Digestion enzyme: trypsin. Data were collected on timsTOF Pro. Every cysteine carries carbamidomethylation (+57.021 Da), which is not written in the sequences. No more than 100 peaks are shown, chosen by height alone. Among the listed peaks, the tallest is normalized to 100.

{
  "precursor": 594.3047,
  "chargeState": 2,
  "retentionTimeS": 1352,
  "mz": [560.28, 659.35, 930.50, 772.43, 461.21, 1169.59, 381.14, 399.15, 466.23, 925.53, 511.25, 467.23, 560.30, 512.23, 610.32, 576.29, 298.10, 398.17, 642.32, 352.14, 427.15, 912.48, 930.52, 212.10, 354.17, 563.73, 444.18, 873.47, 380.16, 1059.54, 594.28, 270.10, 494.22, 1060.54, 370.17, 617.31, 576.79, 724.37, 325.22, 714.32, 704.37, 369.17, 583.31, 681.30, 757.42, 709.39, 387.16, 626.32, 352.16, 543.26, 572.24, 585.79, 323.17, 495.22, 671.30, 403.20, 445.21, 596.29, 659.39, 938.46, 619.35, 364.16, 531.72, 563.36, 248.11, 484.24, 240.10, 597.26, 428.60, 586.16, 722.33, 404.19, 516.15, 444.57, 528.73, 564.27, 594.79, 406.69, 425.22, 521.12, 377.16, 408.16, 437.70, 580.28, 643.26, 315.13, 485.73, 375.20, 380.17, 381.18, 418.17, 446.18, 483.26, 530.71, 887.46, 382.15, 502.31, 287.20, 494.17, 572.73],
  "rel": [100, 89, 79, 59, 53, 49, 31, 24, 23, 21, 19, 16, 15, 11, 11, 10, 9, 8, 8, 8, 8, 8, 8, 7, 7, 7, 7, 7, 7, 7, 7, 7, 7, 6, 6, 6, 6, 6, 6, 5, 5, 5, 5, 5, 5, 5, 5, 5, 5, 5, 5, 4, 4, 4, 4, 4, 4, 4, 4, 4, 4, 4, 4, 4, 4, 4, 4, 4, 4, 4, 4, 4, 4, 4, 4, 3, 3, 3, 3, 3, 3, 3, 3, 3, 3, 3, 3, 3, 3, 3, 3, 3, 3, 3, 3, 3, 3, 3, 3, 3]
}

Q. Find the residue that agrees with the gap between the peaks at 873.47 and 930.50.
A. The two peaks differ by 57.03; this matches glycine (G), residue mass 57.02.

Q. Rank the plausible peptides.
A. QEGTLVVGGDGR 99%

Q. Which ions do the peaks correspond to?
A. b2-H2O (240.10), b3-NH3 (298.10), b3 (315.13), y4-NH3 (387.16), b4-H2O (398.17), b4-NH3 (399.15), y4 (404.19), y5-NH3 (444.18), y5 (461.21), b5-H2O (511.25), b5-NH3 (512.23), y6-NH3 (543.26), y6 (560.28), parent-NH3 2+ (585.79), b6-H2O (610.32), y7-NH3 (642.32), y7 (659.35), b7-H2O (709.39), y8 (772.43), y9 (873.47), y10-H2O (912.48), y10 (930.50), b10-H2O (938.46), y11 (1059.54), y11 13C (1060.54)

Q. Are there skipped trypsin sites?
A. There are none.

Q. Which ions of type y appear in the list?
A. y4, y5, y6, y7, y8, y9, y10 and y11.

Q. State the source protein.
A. Phosphoglucomutase-1 (EOD39_11860, A0A662YTR6, Acipenser ruthenus), residues 53 to 64 (not unique: other genes encoding it, 22).

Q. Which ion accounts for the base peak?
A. You are looking at y6 at m/z 560.28, which corresponds to the last 6 residues (VGGDGR), charge 1+.